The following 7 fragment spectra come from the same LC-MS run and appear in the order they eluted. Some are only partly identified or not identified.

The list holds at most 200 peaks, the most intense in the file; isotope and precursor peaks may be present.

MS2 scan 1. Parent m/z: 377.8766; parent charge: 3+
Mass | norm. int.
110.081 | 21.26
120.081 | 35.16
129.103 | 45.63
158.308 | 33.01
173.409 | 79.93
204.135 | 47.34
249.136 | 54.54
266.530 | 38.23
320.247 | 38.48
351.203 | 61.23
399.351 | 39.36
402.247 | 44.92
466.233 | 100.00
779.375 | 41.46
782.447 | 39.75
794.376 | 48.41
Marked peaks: y2 +GK at 204.135; y3 +F at 351.203; y4 +D at 466.233; y1-H2O at 129.103; b2-NH3 at 249.136; imm F at 120.081
Assignment: KHSLSLDFGK
Match probability: 90%
Modifications: none
Theoretical neutral mass: 1130.6084 Da
Precursor mass error: -0.4 ppm
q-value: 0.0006
From protein: Trehalose 6-phosphate phosphatase (otsB, A0A0D8FWF6)
Protein positions: 145-154
Observed mass: 1130.608 Da
Order not shown by the fragments: K1-L6, G9-K10

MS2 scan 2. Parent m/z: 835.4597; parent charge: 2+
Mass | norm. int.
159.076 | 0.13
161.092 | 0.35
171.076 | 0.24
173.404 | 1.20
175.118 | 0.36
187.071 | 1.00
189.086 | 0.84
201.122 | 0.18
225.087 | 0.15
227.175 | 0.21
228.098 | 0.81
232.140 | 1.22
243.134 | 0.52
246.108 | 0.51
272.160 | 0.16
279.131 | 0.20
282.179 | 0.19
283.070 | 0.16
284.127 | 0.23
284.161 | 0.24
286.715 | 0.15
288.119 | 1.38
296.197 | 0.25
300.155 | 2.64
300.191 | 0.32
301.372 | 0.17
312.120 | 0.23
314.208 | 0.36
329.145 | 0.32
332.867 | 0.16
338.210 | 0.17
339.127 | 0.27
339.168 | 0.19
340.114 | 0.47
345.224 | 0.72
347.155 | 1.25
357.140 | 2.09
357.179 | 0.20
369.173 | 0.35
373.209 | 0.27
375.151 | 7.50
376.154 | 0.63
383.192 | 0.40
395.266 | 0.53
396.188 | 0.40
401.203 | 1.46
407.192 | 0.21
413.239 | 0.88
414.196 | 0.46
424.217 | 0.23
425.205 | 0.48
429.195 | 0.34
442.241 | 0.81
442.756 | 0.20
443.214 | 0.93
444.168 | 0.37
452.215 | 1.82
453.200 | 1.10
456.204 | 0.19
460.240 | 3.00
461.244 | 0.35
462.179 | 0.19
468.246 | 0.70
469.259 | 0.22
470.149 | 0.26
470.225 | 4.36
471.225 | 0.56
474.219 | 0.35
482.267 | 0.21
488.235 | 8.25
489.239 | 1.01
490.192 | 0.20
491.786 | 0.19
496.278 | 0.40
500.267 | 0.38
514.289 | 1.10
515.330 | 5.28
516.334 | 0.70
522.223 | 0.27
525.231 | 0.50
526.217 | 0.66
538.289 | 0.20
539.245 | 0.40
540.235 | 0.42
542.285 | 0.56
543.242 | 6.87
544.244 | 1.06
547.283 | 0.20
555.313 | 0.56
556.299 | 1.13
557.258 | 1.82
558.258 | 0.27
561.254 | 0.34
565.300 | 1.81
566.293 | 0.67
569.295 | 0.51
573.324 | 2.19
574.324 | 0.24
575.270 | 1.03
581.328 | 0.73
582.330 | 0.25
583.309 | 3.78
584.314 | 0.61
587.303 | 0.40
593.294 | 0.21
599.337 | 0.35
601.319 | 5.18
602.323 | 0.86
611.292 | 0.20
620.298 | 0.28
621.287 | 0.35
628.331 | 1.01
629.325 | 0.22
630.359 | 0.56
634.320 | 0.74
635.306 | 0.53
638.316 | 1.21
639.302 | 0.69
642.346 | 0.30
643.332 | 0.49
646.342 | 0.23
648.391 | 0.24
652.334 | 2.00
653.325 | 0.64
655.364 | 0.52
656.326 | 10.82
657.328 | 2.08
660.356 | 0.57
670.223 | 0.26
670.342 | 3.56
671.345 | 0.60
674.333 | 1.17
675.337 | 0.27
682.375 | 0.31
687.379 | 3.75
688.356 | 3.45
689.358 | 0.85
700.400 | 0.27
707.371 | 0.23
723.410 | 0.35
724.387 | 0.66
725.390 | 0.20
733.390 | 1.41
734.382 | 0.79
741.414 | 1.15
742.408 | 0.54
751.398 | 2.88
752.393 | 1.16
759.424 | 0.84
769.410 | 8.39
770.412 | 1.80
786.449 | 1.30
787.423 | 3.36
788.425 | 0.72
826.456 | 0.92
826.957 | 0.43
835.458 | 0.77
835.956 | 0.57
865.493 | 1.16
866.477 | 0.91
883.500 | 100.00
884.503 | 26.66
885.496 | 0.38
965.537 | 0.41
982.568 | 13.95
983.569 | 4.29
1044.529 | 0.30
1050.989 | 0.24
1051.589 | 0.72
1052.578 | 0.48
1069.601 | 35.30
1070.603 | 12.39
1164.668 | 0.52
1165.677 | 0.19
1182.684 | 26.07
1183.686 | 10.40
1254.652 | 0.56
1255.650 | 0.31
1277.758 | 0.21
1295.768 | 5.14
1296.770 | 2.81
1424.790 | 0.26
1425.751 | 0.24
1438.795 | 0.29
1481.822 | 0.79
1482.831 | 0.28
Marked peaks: y1 +R at 175.118; y2 +G at 232.140; y3 +L at 345.224; y5 +GL at 515.330; y6 +D at 630.359; y7 +G at 687.379; y8 +V at 786.449; y9 +P at 883.500; y10 +V at 982.568; y10++ at 491.786; y11 +S at 1069.601; y12 +L at 1182.684; y13 +I at 1295.768; y13++ at 648.391; y15 +GE at 1481.822; y15++ at 741.414; b2 +ST at 189.086; b3 +G at 246.108; b4 +E at 375.151; b5 +I at 488.235; b6 +L at 601.319; b7 +S at 688.356; b8 +V at 787.423; y9-H2O at 865.493; y11-H2O at 1051.589; y11-NH3 at 1052.578; y12-H2O at 1164.668; y13-H2O at 1277.758; b2-H2O at 171.076; b3-H2O at 228.098; b4-H2O at 357.140; b5-H2O at 470.225; b6-H2O at 583.309; b7-H2O at 670.342; b8-H2O at 769.410; b10-H2O at 965.537; a2 at 161.092; a4 at 347.155; a5 at 460.240; a6 at 573.324; a7 at 660.356; a8 at 759.424; parent-H2O++ at 826.456; parent++ at 835.458; int(TG) at 159.076; int(GE) at 187.071; int(LS) at 201.122; int(IL) at 227.175; int(EI) at 243.134; int(LSV-H2O) at 282.179; int(SVP) at 284.161; int(TGE) at 288.119; int(VPV) at 296.197; int(GEI) at 300.155; int(LSV) at 300.191; int(ILS) at 314.208; int(VGDG) at 329.145; int(TGEI) at 401.203; int(GEIL) at 413.239; b4 M+1 at 376.154; a5 M+1 at 461.244; b5-H2O M+1 at 471.225; b5 M+1 at 489.239; y5 M+1 at 516.334; a6 M+1 at 574.324; b6-H2O M+1 at 584.314; b6 M+1 at 602.323; b7-H2O M+1 at 671.345; b7 M+1 at 689.358; b8-H2O M+1 at 770.412; b8 M+1 at 788.425; parent-H2O++ M+1 at 826.957; parent++ M+1 at 835.956; y9 M+1 at 884.503; y10 M+1 at 983.569; y11 M+1 at 1070.603; y12-H2O M+1 at 1165.677; y12 M+1 at 1183.686; y13 M+1 at 1296.770; y15 M+1 at 1482.831
Assignment: STGEILSVPVGDGLLGR
Match probability: 99%
Modifications: none
Theoretical neutral mass: 1668.9046 Da
Precursor mass error: +0.1 ppm
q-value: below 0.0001
From protein: ATP synthase subunit alpha (atpA, A0A0D8FX63)
Protein positions: 94-110
Observed mass: 1668.905 Da
Order not shown by the fragments: S1-T2, G13-L14

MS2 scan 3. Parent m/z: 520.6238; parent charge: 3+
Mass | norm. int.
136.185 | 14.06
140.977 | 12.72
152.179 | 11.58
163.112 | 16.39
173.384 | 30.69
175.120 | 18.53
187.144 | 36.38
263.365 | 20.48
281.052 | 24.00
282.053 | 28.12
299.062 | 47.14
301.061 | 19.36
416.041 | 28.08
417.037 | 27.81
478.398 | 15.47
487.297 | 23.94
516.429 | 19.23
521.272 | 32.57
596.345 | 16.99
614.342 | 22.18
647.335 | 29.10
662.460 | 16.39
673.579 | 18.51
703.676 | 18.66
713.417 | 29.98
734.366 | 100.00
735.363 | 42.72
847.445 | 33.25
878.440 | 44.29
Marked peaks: y1 +R at 175.120; y4 +VVN at 487.297; y5 +C[Carbamidomethyl] at 647.335; y6 +S at 734.366; y7 +L at 847.445; b6 at 614.342; b7 +V at 713.417; b6-H2O at 596.345; a2 at 187.144; y6 M+1 at 735.363
Assignment: TLLATNVLSC[Carbamidomethyl]VVNR
Match probability: 90%
Modifications: carbamidomethylation on C10
Theoretical neutral mass: 1558.8501 Da
Precursor mass error: -0.3 ppm
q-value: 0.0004
From protein: Arsenical pump-driving ATPase (arsA1, A0A0D8FUJ4)
Protein positions: 198-211
Observed mass: 1558.850 Da
Order not shown by the fragments: T1-N6, V11-N13

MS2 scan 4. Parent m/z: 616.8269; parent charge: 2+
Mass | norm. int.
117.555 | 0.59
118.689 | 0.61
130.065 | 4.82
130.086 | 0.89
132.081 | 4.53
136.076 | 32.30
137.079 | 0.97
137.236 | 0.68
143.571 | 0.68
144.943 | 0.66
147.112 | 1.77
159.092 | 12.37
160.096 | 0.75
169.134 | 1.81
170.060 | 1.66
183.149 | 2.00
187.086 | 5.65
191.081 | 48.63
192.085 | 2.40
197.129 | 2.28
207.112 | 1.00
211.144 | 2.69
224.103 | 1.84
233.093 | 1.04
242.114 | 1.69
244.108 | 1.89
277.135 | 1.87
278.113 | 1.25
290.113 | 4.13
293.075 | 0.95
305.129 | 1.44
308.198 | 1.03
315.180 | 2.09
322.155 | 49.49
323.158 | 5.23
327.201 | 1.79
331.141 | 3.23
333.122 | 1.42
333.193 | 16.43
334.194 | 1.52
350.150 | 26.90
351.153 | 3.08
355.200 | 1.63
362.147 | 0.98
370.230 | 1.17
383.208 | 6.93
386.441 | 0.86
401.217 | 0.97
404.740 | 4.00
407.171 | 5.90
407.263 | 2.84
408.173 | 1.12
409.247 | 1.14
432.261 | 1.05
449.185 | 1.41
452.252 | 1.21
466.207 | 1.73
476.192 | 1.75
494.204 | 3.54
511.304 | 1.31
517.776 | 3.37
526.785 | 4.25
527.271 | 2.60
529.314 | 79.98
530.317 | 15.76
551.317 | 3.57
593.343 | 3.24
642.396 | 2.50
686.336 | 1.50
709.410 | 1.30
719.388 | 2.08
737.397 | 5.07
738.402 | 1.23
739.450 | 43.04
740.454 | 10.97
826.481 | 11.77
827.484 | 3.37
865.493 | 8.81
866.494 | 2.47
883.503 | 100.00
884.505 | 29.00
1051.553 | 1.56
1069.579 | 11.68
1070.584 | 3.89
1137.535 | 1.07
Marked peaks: y1 +K at 147.112; y2 +W at 333.193; y3 +V at 432.261; y4 +P at 529.314; y5 +I at 642.396; y6 +P at 739.450; y6++ at 370.230; y7 +S at 826.481; y8 +G at 883.503; y9 +W at 1069.579; b2 +YW at 350.150; b3 +G at 407.171; b4 +S at 494.204; y1-NH3 at 130.086; y2-H2O at 315.180; y4-H2O at 511.304; y7-H2O++ at 404.740; y8-H2O at 865.493; y9-NH3++ at 526.785; b4-H2O at 476.192; b6-H2O at 686.336; a2 at 322.155; a4 at 466.207; int(PV-CO) at 169.134; int(PI-CO) at 183.149; int(PV) at 197.129; int(PI) at 211.144; int(GSP-H2O) at 224.103; int(GSP) at 242.114; int(WG) at 244.108; int(PIP) at 308.198; int(WGS) at 331.141; int(GSPI) at 355.200; int(PVW) at 383.208; int(PIPV) at 407.263; int(PIPVW) at 593.343; imm Y at 136.076; imm W at 159.092; imm Y M+1 at 137.079; imm W M+1 at 160.096; a2 M+1 at 323.158; y2 M+1 at 334.194; b2 M+1 at 351.153; b3 M+1 at 408.173; y4 M+1 at 530.317; y6 M+1 at 740.454; y7 M+1 at 827.484; y8-H2O M+1 at 866.494; y8 M+1 at 884.505; y9 M+1 at 1070.584
Assignment: YWGSPIPVWK
Match probability: 99%
Modifications: none
Theoretical neutral mass: 1231.6390 Da
Precursor mass error: +0.2 ppm
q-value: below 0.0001
From protein: Isoleucine--tRNA ligase (ileS, A0A0D8FWJ5)
Protein positions: 480-489
Observed mass: 1231.639 Da
Order not shown by the fragments: none

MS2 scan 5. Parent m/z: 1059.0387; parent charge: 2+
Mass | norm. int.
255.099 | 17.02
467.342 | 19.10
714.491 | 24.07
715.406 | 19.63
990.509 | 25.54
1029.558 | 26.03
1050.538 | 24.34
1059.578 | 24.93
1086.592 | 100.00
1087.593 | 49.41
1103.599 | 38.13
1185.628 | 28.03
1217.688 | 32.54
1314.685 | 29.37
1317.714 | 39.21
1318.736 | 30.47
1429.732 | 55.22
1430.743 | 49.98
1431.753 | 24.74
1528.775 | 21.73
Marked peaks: y6 at 715.406; y9 +SQV at 1029.558; y10 +G at 1086.592; y11 +V at 1185.628; y12 +E at 1314.685; y13 +D at 1429.732; y14 +V at 1528.775; parent-NH3++ at 1050.538; y10 M+1 at 1087.593; y13 M+1 at 1430.743; y13 M+2 at 1431.753
Assignment: SSLEATVDEVGSQVEQLGIR
Match probability: 90%
Modifications: none
Theoretical neutral mass: 2116.0648 Da
Precursor mass error: -0.9 ppm
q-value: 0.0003
From protein: Gamma-glutamylputrescine oxidoreductase (puuB1, A0A0D8FYB6)
Protein positions: 99-118
Observed mass: 2116.063 Da
Order not shown by the fragments: S1-T6, S12-V14, E15-R20

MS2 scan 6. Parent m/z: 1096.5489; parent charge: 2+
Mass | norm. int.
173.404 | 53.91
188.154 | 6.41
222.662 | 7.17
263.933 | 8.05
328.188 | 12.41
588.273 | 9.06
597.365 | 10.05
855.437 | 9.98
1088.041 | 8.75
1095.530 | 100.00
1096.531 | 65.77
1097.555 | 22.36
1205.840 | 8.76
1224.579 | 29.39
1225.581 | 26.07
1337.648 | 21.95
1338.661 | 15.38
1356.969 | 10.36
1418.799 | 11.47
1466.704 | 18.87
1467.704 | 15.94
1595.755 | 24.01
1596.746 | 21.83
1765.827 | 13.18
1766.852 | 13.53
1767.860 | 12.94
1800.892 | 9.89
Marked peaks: y9 at 1224.579; y10 +L at 1337.648; y11 +E at 1466.704; y12 +E at 1595.755; y14 +GL at 1765.827; b3 +LVD at 328.188; b6 +VGL at 597.365; b8 +EE at 855.437; parent-NH3++ at 1088.041; y9 M+1 at 1225.581; y10 M+1 at 1338.661; y11 M+1 at 1467.704; y12 M+1 at 1596.746
Assignment: LVDVGLEELEPWFDDLFR
Match probability: 90%
Modifications: none
Theoretical neutral mass: 2191.0837 Da
Precursor mass error: -0.2 ppm
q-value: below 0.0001
From protein: SPBc2 prophage-derived glycosyltransferase SunS (sunS1, A0A0D8FWE2)
Protein positions: 80-97
Observed mass: 2191.083 Da
Order not shown by the fragments: L1-D3, G5-L6, E10-R18

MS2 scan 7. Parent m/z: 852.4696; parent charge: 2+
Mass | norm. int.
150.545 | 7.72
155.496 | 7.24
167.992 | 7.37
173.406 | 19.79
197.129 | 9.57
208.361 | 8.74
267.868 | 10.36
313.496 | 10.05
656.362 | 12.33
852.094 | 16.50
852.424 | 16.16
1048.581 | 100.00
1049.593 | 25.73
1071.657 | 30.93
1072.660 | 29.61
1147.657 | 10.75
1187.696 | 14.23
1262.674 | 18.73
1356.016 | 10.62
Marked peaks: y10 at 1048.581; y11 +V at 1147.657; y12 +D at 1262.674; b7 at 656.362; int(VP) at 197.129; y10 M+1 at 1049.593
Assignment: AGLSLDVPSVASVFVSR
Match probability: 60%
Observed mass: 1702.925 Da

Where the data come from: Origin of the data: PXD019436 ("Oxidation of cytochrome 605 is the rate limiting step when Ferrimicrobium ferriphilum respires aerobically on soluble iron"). The sample was prepared from Ferrimicrobium acidiphilum DSM 19497. Recorded for this sample: strain: DSM 19497; material: cells. Protease: trypsin. Spectra from Orbitrap Fusion, fragmentation method HCD.